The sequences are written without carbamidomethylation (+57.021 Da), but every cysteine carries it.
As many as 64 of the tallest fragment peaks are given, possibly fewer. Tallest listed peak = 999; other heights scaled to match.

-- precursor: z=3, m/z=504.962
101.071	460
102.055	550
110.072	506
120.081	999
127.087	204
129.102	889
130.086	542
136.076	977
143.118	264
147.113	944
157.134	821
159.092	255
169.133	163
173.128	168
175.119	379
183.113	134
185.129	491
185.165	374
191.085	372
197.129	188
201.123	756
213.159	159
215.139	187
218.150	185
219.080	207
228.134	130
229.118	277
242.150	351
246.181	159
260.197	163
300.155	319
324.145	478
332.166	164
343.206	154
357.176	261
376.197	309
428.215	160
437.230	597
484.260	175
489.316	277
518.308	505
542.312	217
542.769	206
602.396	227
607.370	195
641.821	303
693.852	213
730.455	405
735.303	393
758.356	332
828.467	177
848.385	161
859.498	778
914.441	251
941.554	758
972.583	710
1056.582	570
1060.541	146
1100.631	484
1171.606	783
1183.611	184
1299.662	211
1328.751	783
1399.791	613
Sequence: LADLQIEQLSRVK, probability 0.99
Modifications: none | Molecular formula: C66H117N19O21 | Calculated monoisotopic mass: 1511.8671 Da | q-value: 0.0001 | Species: Danio rerio | Neutral mass: 1511.864 Da
What each peak is: 147.113 (y1); 129.102 (y1-H2O); 157.134 (a2); 1328.751 (y11); 859.498 (y7); 972.583 (y8); 1399.791 (y12); 102.055 (imm. E); 130.086 (y1-NH3); 185.129 (b2); 1100.631 (y9); 101.071 (imm. Q); 730.455 (y6); 300.155 (b3); 489.316 (y4); 357.176 (internal-DLQ); 602.396 (y5); 542.312 (y9-NH3^2); 607.370 (y10^2); 428.215 (internal-ADLQ); 246.181 (y2); 343.206 (internal-SRV)

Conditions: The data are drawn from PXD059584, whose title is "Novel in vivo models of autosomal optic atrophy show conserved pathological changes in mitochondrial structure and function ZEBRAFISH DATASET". Source species: Danio rerio. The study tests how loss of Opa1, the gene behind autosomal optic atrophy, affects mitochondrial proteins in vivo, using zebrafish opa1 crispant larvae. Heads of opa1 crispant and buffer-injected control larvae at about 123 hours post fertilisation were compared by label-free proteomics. Sample details: material: larval heads. Proteolysis was carried out with trypsin. Source instrument: Q Exactive. Peaks come from MaxQuant's processed lists, in which most multiply charged fragments are given as 1+.